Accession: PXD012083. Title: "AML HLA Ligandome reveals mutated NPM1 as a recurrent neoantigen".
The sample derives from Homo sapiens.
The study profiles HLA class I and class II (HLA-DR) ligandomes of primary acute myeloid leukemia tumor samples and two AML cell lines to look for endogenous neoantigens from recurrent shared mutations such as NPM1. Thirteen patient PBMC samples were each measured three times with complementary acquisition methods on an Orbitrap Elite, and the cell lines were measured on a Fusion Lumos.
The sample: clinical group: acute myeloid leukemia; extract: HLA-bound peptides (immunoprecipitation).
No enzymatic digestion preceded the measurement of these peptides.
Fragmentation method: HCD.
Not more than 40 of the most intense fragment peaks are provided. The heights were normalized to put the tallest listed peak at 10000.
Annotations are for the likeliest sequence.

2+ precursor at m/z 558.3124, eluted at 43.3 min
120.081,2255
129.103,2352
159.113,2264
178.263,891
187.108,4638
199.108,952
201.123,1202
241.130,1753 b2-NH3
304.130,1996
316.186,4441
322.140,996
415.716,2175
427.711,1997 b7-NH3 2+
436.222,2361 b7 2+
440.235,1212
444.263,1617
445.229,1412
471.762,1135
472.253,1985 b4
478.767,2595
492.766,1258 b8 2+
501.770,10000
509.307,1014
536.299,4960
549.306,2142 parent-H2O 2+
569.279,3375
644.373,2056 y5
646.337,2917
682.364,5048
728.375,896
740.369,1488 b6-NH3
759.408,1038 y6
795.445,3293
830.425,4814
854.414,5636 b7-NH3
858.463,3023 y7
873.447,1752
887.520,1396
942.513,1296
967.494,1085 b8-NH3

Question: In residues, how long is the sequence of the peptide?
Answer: Number of residues: 9.

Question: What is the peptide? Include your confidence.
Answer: TRVDRENIL
ID confidence: 99%